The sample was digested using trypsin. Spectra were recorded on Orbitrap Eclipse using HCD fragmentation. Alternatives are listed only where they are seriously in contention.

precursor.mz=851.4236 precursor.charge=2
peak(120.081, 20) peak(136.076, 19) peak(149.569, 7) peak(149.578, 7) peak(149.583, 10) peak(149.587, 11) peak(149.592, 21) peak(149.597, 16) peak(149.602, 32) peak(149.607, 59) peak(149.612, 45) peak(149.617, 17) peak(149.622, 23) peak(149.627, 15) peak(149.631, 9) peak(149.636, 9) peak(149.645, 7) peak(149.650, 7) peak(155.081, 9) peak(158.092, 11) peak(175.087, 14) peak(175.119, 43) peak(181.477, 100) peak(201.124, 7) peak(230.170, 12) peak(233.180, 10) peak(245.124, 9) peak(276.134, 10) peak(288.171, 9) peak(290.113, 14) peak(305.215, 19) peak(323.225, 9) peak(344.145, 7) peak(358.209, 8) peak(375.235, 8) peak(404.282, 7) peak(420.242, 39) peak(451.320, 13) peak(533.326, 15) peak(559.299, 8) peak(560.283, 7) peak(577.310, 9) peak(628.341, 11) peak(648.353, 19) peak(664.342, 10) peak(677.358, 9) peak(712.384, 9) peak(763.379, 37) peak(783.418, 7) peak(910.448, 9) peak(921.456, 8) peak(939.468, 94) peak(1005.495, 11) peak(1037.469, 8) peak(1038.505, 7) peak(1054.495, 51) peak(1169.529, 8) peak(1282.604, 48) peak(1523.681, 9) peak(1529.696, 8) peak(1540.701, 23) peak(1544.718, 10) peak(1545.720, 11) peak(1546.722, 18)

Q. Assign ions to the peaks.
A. 175.119 (y1), 375.235 (y3), 577.310 (y4), 664.342 (y5), 939.468 (y7), 1054.495 (y8), 1169.529 (y9), 1282.604 (y10), 420.242 (b1), 533.326 (b2), 648.353 (b3), 763.379 (b4), 910.448 (b5), 1038.505 (b6), 158.092 (y1-NH3), 245.124 (y2-NH3), 358.209 (y3-NH3), 559.299 (y4-H2O), 560.283 (y4-NH3), 921.456 (y7-H2O), 1037.469 (y8-NH3), 201.124 (int LS), 276.134 (int FQ), 290.113 (int SW[Oxidation]), 344.145 (int LDD), 120.081 (immonium F), 305.215 (tag ion)

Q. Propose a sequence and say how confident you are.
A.
1. [TMTpro]-DLDDFQSW[Oxidation]LSR [90%]